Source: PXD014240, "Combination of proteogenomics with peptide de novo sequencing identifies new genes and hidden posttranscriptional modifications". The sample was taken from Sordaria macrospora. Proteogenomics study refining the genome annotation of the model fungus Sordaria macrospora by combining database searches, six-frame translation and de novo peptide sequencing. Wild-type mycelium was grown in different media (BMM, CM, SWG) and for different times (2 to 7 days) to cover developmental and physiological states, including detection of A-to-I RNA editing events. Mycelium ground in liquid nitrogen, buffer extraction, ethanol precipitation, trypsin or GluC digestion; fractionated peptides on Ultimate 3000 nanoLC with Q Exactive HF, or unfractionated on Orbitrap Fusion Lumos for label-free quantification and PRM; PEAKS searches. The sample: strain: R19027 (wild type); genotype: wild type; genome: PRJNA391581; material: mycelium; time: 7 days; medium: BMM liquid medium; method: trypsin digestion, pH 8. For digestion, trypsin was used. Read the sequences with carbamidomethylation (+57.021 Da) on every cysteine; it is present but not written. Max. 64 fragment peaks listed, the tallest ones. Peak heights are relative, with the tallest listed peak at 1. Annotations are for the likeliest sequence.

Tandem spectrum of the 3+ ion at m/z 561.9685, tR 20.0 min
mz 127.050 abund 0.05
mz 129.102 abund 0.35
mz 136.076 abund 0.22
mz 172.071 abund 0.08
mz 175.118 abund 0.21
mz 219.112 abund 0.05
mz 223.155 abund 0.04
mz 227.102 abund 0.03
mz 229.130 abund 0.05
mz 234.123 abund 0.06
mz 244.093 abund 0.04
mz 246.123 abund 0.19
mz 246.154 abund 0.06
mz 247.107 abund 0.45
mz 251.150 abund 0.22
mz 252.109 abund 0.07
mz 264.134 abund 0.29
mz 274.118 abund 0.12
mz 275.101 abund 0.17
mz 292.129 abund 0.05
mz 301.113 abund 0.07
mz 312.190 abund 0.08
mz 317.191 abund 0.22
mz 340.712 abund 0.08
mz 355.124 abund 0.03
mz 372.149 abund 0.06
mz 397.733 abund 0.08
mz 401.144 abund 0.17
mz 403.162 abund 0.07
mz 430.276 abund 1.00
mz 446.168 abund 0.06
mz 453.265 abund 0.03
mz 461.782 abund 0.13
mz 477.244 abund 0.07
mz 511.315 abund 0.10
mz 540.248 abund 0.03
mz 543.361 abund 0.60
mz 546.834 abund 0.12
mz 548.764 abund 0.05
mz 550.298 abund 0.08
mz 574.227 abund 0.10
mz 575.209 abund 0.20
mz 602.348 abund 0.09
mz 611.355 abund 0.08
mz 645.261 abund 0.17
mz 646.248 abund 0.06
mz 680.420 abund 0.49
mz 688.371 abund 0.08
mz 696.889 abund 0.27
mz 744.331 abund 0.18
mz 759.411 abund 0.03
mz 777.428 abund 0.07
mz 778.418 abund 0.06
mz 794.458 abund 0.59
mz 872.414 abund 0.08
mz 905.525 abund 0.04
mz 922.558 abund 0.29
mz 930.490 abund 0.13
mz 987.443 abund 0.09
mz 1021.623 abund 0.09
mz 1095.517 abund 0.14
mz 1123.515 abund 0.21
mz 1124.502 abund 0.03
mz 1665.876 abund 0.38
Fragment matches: 175.118 = y1, 246.154 = y2, 317.191 = y3, 430.276 = y4, 543.361 = y5, 680.420 = y6, 340.712 = y6 2+, 794.458 = y7, 397.733 = y7 2+, 922.558 = y8, 461.782 = y8 2+, 1021.623 = y9, 511.315 = y9 2+, 546.834 = y10 2+, 611.355 = y11 2+, 696.889 = y13 2+, 778.418 = y14 2+, 292.129 = b2, 229.130 = y2-NH3, 777.428 = y7-NH3, 905.525 = y8-NH3, 453.265 = y8-NH3 2+, 602.348 = y11-H2O 2+, 688.371 = y13-NH3 2+, 274.118 = b2-H2O, 275.101 = b2-NH3, 446.168 = b4-NH3, 574.227 = b5-H2O, 575.209 = b5-NH3, 645.261 = b6-H2O, 646.248 = b6-NH3, 744.331 = b7-H2O, 872.414 = b8-H2O, 987.443 = b9-NH3, 1123.515 = b10-H2O, 1124.502 = b10-NH3, 264.134 = a2, 172.071 = internal GN, 223.155 = internal HI-CO, 244.093 = internal NE, 251.150 = internal HI, 252.109 = internal NH, 301.113 = internal GNE, 372.149 = internal GNEA, 136.076 = imm. Y
Suggested sequence: QYGNEAVKNHILAAR - near certain
PTMs: none
Matched intensity: 75%
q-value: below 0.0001
Protein's organism: Sordaria macrospora
Order not shown by the fragments: G3-N4